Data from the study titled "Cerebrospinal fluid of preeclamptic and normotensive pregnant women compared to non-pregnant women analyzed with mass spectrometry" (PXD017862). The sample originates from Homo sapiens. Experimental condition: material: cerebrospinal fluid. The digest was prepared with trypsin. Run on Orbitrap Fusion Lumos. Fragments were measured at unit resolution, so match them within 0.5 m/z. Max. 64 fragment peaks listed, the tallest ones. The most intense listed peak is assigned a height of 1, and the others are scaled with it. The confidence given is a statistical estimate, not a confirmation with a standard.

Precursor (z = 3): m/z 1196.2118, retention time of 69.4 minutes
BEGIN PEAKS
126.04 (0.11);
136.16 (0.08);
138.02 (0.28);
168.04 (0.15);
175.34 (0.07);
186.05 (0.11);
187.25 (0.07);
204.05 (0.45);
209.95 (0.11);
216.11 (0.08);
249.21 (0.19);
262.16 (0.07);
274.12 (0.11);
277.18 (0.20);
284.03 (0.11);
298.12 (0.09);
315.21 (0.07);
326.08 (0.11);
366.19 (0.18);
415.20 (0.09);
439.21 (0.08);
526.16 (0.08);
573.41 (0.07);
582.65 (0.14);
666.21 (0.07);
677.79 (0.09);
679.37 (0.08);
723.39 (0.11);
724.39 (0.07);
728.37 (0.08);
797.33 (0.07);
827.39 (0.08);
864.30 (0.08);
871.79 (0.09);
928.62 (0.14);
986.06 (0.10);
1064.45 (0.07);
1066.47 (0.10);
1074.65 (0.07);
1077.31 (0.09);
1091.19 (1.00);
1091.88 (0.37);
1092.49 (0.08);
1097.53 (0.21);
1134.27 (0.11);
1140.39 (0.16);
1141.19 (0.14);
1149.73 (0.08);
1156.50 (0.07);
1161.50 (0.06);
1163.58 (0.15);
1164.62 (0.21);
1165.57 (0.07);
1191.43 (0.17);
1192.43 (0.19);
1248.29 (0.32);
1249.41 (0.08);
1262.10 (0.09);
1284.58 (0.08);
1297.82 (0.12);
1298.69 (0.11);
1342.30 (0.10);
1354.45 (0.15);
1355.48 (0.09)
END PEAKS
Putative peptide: LYVSSQWEVSQVPLDLC[Carbamidomethyl]EVYGGGC[Carbamidomethyl]HGC[Carbamidomethyl]LMSR [99%]
PTMs: carbamidomethylation on C17, carbamidomethylation on C24 and carbamidomethylation on C27
Intensity explained: 43%
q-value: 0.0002
Protein: Semaphorin-7A (SEMA7A, O75326)
Residues: 477-507
Species: Homo sapiens
Residues whose order the peaks leave open: L1-Y2, V3-W7, S10-Q11, P13-L14, C17-V19, G23-H25, C27-M29
Peak identities:
BEGIN PEAKS
126.04 (0.11) [?];
136.16 (0.08) [Imm-Y];
138.02 (0.28) [?];
168.04 (0.15) [?];
175.34 (0.07) [y(1)];
186.05 (0.11) [?];
187.25 (0.07) [?];
204.05 (0.45) [?];
209.95 (0.11) [?];
216.11 (0.08) [?];
249.21 (0.19) [a(2)];
262.16 (0.07) [y(2)];
274.12 (0.11) [?];
277.18 (0.20) [b(2)];
284.03 (0.11) [?];
298.12 (0.09) [?];
315.21 (0.07) [?];
326.08 (0.11) [?];
366.19 (0.18) [?];
415.20 (0.09) [?];
439.21 (0.08) [?];
526.16 (0.08) [?];
573.41 (0.07) [?];
582.65 (0.14) [?];
666.21 (0.07) [y(5)];
677.79 (0.09) [y(12)^2+];
679.37 (0.08) [?];
723.39 (0.11) [y(6)];
724.39 (0.07) [?];
728.37 (0.08) [?];
797.33 (0.07) [?];
827.39 (0.08) [?];
864.30 (0.08) [b(7)];
871.79 (0.09) [y(15)^2+];
928.62 (0.14) [y(16)^2+];
986.06 (0.10) [y(17)^2+];
1064.45 (0.07) [a(9)];
1066.47 (0.10) [?];
1074.65 (0.07) [b(9)-H2O];
1077.31 (0.09) [y(9)];
1091.19 (1.00) [y(19)^2+];
1091.88 (0.37) [?];
1092.49 (0.08) [b(9)];
1097.53 (0.21) [?];
1134.27 (0.11) [y(10)];
1140.39 (0.16) [y(20)^2+];
1141.19 (0.14) [?];
1149.73 (0.08) [?];
1156.50 (0.07) [?];
1161.50 (0.06) [b(10)-H2O];
1163.58 (0.15) [?];
1164.62 (0.21) [?];
1165.57 (0.07) [?];
1191.43 (0.17) [y(11)];
1192.43 (0.19) [?];
1248.29 (0.32) [y(22)^2+];
1249.41 (0.08) [?];
1262.10 (0.09) [?];
1284.58 (0.08) [?];
1297.82 (0.12) [y(23)^2+];
1298.69 (0.11) [?];
1342.30 (0.10) [?];
1354.45 (0.15) [y(12)];
1355.48 (0.09) [y(12) M+1]
END PEAKS